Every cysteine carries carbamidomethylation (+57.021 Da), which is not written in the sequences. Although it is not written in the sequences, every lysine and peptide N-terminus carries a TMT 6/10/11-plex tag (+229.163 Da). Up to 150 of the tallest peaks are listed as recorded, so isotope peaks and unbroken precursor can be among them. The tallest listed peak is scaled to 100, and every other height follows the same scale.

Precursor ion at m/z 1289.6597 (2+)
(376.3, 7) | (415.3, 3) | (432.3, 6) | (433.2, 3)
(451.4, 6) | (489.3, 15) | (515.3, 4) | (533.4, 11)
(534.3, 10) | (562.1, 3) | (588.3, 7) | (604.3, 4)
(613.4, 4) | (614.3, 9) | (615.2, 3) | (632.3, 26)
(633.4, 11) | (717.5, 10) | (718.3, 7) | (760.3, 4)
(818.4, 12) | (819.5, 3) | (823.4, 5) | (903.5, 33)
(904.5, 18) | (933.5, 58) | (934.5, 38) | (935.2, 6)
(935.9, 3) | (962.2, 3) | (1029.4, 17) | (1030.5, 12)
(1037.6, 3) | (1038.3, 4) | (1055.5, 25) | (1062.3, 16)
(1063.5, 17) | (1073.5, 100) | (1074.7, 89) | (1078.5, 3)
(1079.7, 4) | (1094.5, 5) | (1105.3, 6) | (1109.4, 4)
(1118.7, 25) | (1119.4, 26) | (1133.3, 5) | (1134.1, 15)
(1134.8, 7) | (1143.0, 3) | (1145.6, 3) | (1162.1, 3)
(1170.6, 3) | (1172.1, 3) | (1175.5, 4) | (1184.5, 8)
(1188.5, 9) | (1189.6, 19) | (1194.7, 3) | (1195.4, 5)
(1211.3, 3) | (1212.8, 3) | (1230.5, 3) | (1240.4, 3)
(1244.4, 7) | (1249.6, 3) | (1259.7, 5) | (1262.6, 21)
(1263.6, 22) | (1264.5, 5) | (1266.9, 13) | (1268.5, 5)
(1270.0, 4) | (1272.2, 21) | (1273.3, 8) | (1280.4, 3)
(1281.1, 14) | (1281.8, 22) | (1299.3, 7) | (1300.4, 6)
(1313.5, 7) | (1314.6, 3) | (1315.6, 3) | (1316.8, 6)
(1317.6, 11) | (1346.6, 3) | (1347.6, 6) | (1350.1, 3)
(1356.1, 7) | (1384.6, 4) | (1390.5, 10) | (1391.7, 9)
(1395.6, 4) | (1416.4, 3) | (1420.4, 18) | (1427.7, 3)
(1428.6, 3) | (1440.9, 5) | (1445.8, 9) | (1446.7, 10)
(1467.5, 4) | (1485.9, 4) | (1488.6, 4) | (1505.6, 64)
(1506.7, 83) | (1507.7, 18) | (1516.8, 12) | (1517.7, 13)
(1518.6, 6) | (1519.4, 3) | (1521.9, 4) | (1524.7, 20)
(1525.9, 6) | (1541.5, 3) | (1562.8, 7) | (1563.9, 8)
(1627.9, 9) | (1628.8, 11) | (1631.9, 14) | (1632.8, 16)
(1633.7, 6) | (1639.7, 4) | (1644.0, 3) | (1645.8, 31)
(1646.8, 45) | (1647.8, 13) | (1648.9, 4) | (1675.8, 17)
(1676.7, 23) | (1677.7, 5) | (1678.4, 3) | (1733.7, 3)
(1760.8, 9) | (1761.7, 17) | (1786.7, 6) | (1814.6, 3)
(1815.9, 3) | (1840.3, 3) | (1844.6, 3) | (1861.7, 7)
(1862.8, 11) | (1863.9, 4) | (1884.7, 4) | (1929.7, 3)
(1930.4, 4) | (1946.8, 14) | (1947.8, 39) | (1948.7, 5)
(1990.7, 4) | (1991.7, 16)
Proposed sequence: MATVWDEAEQDGIGEEVLK
Confidence in the match: very strong
Modifications: only the fixed ones
Error: +0.4 ppm
Cleavages seen: 15 of 18
Organism: Mus musculus
Neutral mass: 2577.305 Da
Order taken from the database: M1-A2, G14-E15, E16-V17
Interpreted peaks:
ion	m/z
y1	376.3
y2	489.3
y4	717.5
y6	903.5
y8	1073.5
y10	1316.8
y11	1445.8
y12	1516.8
y13	1645.8
y13^2	823.4
y14	1760.8
y15	1946.8
b2	432.3
b3	533.4
b4	632.3
b5	818.4
b6	933.5
b9	1262.6
b10	1390.5
b11	1505.6
b12	1562.8
b13	1675.8
y9-H2O	1170.6
y11-H2O	1427.7
y13-H2O	1627.9
y13-NH3	1628.8
b3-H2O	515.3
b4-H2O	614.3
b11-NH3	1488.6
a4	604.3
b4-H2O iso1	615.2
b4 iso1	633.4
b5 iso1	819.5
y6 iso1	904.5
b6 iso1	934.5
b10 iso1	1391.7
y11-H2O iso1	1428.6
y12 iso1	1517.7
b12 iso1	1563.9

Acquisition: Sampled organism(s): Mus musculus. Digestion of the proteins employed trypsin. Tandem mass spectra were obtained by CID. The fragment scans are low resolution (about ±0.5 m/z).